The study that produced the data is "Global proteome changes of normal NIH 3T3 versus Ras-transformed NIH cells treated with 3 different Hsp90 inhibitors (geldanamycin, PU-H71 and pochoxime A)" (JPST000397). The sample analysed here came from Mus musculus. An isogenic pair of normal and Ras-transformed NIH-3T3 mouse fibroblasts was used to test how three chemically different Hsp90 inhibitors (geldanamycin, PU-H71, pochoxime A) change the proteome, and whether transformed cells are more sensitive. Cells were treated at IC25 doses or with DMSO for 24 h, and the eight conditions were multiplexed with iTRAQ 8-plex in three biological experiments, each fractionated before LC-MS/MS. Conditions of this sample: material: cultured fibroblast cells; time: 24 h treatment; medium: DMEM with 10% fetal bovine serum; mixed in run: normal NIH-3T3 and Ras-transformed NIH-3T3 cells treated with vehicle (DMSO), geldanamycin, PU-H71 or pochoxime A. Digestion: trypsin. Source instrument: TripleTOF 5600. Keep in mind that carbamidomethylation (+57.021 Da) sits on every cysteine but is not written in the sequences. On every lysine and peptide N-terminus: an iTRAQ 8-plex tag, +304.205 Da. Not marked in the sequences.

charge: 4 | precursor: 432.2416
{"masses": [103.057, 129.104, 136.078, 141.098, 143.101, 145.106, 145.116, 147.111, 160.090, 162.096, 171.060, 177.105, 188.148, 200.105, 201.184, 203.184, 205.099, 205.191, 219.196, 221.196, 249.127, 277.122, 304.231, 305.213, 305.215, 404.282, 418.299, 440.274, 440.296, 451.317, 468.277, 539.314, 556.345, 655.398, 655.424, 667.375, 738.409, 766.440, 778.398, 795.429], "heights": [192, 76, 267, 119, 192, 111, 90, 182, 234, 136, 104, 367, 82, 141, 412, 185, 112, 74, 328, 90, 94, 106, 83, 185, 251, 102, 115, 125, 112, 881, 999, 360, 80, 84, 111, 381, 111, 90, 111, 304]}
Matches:
* YAQAGFEGFK	secure
PTMs: only the fixed ones
Formula: C67[13C]14H120N18[15N]2O21
Precursor mass error: +1.5 ppm
Cleavages seen: 7 of 9
Protein match: U5 small nuclear ribonucleoprotein 200 kDa helicase (Snrnp200, Q6P4T2)
Taxon: Mus musculus
Observed mass: 1724.937 Da
Fragment assignments:
- 468.277: b1
- 451.317: y1
- 667.375: b3
- 539.314: b2
- 795.429: b5
- 136.078: immonium Y
- 305.213: intact tag
- 440.274: a1
- 205.099: internal GF
- 738.409: b4
- 778.398: b5-NH3
- 766.440: y4-H2O
- 655.398: y3